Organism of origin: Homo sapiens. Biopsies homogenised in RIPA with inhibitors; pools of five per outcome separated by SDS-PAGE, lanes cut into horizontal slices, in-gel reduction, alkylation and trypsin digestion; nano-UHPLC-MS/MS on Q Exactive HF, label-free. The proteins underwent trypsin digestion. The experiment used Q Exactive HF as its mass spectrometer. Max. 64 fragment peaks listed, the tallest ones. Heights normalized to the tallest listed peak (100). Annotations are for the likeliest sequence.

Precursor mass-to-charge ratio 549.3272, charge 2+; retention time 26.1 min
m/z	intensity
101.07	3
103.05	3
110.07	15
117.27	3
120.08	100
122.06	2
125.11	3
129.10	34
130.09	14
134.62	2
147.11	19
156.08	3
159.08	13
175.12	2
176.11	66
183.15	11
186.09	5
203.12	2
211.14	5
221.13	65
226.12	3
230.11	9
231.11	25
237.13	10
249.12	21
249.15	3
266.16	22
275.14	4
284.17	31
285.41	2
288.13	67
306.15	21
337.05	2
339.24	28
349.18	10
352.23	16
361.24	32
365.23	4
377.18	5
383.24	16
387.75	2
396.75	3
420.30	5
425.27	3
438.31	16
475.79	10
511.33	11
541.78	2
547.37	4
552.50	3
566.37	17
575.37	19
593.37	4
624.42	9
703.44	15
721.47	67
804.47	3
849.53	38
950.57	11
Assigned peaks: y1 147.11 | y2 284.17 | y3 383.24 | y4 511.33 | y5 624.42 | y6 721.47 | y6++ 361.24 | y7++ 396.75 | y8 849.53 | y8++ 425.27 | y9 950.57 | y9++ 475.79 | b2 249.12 | b3 306.15 | b4 377.18 | y1-H2O 129.10 | y1-NH3 130.09 | y2-H2O 266.16 | y3-H2O 365.23 | b2-H2O 231.11 | b3-H2O 288.13 | a2 221.13 | a4 349.18 | TG internal 159.08 | PL-CO internal 183.15 | PL internal 211.14 | GAP internal 226.12 | TGA internal 230.11 | VH internal 237.13 | PLK internal 339.24 | PLKV internal 438.31 | PLKVH internal 575.37 | immonium H 110.07 | immonium F 120.08
Proposed peptide: FTGAPLKVHK [0.99]
PTMs: none; Elemental formula: C52H84N14O12; Monoisotopic mass: 1096.6393 Da; Share of listed intensity explained: 81%; Backbone bonds with an ion: 9 of 9; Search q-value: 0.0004; Organism: Homo sapiens; Observed mass: 1096.640 Da; Residues whose order the peaks leave open: none